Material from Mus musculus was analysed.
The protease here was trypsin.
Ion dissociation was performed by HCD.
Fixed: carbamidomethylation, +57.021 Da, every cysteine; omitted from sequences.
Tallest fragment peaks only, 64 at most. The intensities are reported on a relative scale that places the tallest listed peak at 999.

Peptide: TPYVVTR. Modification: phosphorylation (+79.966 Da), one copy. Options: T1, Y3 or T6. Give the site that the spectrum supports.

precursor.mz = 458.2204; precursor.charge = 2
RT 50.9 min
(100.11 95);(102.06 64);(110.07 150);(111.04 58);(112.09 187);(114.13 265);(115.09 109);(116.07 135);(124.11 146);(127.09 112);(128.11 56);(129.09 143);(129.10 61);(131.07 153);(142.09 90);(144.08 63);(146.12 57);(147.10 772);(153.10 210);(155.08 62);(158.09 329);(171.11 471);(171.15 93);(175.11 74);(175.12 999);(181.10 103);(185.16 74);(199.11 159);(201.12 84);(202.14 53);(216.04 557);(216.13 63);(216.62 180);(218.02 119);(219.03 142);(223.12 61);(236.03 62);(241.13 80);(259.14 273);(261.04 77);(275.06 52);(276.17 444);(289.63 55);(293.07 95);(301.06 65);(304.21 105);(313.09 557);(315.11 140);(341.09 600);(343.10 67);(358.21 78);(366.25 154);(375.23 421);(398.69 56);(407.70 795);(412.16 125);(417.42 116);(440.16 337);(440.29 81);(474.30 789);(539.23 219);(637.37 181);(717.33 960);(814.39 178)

y6(2+) at 407.70, y5 at 717.33 and y6 at 814.39 will fit Y3 but will not fit T1. The site that agrees with y2 at 276.17, y3 at 375.23 and y4 at 474.30 is Y3 and not T6. The residue carrying it is Y3: TPY[+79.9663]VVTR.

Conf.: very strong, 99%
Peak identities: immonium R-NH3 = 112.09, y1-NH3 = 158.09, a2 = 171.11, y1 = 175.12, b2-H2O = 181.10, b2 = 199.11, int(VT) = 201.12, immonium Y(ph) = 216.04, y2-NH3 = 259.14, y2 = 276.17, int(PY[+79.9663]-CO) = 313.09, int(Y[+79.9663]V-CO) = 315.11, int(PY[+79.9663]) = 341.09, int(Y[+79.9663]V) = 343.10, y3-NH3 = 358.21, y3 = 375.23, y6-H2O(2+) = 398.69, y6(2+) = 407.70, int(PY[+79.9663]V) = 440.16, y4 = 474.30, int(PY[+79.9663]VV) = 539.23, y5 = 717.33, y6 = 814.39